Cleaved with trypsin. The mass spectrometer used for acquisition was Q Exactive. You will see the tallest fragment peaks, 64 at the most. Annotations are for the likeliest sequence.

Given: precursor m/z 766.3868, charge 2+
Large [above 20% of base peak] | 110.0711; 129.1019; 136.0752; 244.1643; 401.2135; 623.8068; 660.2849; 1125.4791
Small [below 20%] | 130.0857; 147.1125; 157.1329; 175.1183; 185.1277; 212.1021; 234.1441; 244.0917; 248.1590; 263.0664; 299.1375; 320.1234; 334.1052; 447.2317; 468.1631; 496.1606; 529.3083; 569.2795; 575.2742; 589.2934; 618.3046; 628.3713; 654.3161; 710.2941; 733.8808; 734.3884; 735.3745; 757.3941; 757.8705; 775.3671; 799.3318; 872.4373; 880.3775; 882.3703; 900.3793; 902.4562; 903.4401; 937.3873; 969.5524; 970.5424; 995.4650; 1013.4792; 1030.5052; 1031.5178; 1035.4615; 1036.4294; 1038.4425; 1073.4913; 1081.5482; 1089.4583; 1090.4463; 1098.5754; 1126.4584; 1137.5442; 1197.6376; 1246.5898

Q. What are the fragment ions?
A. y1 +K 147.1125, y2 +S 234.1441, y7 735.3745, y8 +H 872.4373, y10(2+) +NY 575.2742, y11 +P 1246.5898, y11(2+) 623.8068, b2 +AL 185.1277, b9 1013.4792, y1-H2O 129.1019, y1-NH3 130.0857, b9-H2O 995.4650, a2 157.1329, p-H2O(2+) 757.3941, p-NH3(2+) 757.8705, imm(H) 110.0711, imm(Y) 136.0752

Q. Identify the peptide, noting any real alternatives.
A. ALTPNYHSEATISK
P(correct): 90%

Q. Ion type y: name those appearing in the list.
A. y1, y2, y7, y8, y10 and y11.

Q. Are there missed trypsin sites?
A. Missed cleavages: none.